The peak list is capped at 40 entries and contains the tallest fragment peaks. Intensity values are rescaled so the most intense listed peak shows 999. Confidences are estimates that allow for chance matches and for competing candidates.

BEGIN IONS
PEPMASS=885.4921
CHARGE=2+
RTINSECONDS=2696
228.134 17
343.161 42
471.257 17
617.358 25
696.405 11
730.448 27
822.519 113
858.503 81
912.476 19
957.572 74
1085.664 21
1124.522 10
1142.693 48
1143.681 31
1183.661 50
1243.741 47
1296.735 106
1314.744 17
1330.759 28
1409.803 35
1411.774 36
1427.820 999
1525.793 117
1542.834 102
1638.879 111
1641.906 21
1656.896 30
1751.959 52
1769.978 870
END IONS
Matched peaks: 228.13 [b3] | 343.16 [b4] | 471.26 [PSTGK internal] | 617.36 [y5] | 730.45 [y6] | 858.50 [y7] | 912.48 [b10] | 957.57 [y8] | 1085.66 [y9] | 1142.69 [y10] | 1243.74 [y11] | 1330.76 [y12] | 1409.80 [y13-H2O] | 1427.82 [y13] | 1525.79 [b15] | 1542.83 [y14] | 1638.88 [b16] | 1641.91 [y15] | 1769.98 [precursor]
Matches:
- AGVDPSTGKVQLTRDII (very strong)
PTMs: none; Calculated mass: 1768.9683 Da; Intensity explained: 86%; Backbone bonds with an ion: 13 of 16; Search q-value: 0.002; Protein's organism: Homo sapiens; Precursor neutral mass: 1768.970 Da

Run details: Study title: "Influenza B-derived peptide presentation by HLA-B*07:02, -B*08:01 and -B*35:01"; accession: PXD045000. organism=Homo sapiens. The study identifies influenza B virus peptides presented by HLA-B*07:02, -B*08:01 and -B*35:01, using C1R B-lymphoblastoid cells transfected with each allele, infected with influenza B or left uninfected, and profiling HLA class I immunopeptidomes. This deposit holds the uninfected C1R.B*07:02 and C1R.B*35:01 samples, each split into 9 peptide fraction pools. Recorded for this sample: strain: C1R.B*07:02; material: B-lymphoblastoid cells; genotype: transfected with HLA-B*07:02; treatment: uninfected; extract: HLA class I peptides immunopurified with W6/32 antibody; fraction: pool 9. Prep note: protease digestion skipped. The experiment used Q Exactive as its mass spectrometer.